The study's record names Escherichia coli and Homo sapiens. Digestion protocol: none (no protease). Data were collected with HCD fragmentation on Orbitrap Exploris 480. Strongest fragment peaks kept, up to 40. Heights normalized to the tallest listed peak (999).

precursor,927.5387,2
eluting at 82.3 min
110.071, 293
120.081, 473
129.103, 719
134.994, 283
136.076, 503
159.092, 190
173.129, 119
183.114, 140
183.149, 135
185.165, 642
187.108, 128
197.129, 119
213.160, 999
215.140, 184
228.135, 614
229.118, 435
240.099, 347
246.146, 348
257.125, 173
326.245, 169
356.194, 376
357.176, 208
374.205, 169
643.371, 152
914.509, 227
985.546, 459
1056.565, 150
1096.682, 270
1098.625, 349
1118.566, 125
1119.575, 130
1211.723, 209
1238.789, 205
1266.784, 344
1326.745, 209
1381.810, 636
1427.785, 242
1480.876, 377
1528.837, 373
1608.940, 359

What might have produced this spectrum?
VLITTDLLARGIDVQQV (very strong)

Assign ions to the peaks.
| m/z | ion |
|---|---|
| 213.160 | b2 |
| 185.165 | a2 |
| 1381.810 | b13 |
| 228.135 | y2-H2O |
| 985.546 | y9 |
| 229.118 | y2-NH3 |
| 1480.876 | b14 |
| 356.194 | y3-H2O |
| 1528.837 | y14 |
| 1608.940 | b15 |
| 1098.625 | y10 |
| 246.146 | y2 |
| 1266.784 | b12 |
| 1096.682 | b10 |
| 1427.785 | y13 |
| 914.509 | y8 |
| 1326.745 | y12 |
| 1211.723 | y11 |
| 357.176 | y3-NH3 |
| 1238.789 | a12 |
| 215.140 | int IT |
| 257.125 | int QQ |
| 326.245 | b3 |
| 374.205 | y3 |
| 643.371 | b6 |
| 197.129 | int IT-H2O |

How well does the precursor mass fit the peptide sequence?
Expected m/z 927.5384; deviation +0.3 ppm.